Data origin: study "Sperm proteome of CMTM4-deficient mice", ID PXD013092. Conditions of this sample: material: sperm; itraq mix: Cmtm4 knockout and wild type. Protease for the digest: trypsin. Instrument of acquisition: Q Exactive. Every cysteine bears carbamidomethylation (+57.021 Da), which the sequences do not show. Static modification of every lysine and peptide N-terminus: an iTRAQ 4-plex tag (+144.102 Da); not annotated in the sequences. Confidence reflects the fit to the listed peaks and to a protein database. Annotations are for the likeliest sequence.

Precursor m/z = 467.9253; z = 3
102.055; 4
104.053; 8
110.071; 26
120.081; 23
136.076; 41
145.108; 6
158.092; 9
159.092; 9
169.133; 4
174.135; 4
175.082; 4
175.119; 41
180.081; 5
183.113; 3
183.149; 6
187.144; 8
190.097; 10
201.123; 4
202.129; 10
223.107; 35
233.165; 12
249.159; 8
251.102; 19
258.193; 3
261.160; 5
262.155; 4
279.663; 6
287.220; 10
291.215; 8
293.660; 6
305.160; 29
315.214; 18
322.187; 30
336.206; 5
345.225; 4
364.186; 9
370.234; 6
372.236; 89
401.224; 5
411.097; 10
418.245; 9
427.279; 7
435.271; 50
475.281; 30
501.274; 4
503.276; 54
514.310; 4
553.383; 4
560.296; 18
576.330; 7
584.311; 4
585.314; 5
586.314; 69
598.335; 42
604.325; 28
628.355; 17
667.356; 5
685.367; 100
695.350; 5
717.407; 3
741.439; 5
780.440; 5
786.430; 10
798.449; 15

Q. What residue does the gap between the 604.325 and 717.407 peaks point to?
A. Gap: 113.082 | Match: leucine or isoleucine (L/I) | Residue mass: 113.084

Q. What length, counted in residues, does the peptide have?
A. The peptide has 11 residues.

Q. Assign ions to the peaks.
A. immonium M (104.053) | immonium F (120.081) | immonium Y (136.076) | tag ion (145.108) | y1-NH3 (158.092) | a1 (174.135) | y1 (175.119) | int LS-H2O (183.113) | int LS (201.123) | b1 (202.129) | int SY-CO (223.107) | int LF-CO (233.165) | int SY (251.102) | int LF (261.160) | a2 (287.220) | y2-NH3 (305.160) | b2 (315.214) | y2 (322.187) | int LSY (364.186) | b3 (372.236) | y3-NH3 (418.245) | y3 (435.271) | a4 (475.281) | b4 (503.276) | a5 (576.330) | b5-H2O (586.314) | y4 (598.335) | b5 (604.325) | y5-H2O (667.356) | y5 (685.367) | b6 (717.407) | y6-H2O (780.440) | b7-H2O (786.430) | y6 (798.449)

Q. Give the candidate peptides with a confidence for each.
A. GLGMTLSYLFR - very high, 99%

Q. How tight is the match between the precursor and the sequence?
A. A theoretical m/z of 467.9275 puts the error at -4.8 ppm.

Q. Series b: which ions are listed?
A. b1, b2, b3, b4, b5 and b6.

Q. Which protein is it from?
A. NADH dehydrogenase [ubiquinone] iron-sulfur protein 8, mitochondrial (Ndufs8, Q8K3J1), residues 69 to 79.